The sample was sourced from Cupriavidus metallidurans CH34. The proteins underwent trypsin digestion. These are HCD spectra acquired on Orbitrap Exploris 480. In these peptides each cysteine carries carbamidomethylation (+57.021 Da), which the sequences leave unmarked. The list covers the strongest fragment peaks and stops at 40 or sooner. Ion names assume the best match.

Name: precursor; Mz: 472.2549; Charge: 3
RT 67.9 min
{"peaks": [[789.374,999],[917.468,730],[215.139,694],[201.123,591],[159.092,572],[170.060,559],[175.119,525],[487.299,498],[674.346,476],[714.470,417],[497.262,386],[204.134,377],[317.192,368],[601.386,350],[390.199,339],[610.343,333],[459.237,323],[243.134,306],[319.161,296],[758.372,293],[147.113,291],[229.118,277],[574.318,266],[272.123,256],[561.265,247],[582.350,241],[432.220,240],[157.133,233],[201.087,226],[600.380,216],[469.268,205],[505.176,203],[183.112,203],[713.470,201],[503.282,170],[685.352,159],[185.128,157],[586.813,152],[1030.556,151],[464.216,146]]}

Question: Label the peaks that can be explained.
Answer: y1 175.119, y3 317.192, y4 432.220, y5 561.265, y6 674.346, y7 789.374, y8 917.468, y8++ 459.237, y9 1030.556, y11++ 586.813, b2 243.134, a2 215.139, int. EAA 272.123

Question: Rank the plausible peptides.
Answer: IEAAIKDLEDAAR - 0.99

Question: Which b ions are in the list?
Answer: b2.

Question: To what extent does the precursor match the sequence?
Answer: With a calculated m/z of 472.2561, the error comes to -2.5 ppm.

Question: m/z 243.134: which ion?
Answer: m/z 243.134: b2, the first 2 residues (IE), charge 1+.

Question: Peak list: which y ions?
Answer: y1, y3, y4, y5, y6, y7, y8, y9 and y11.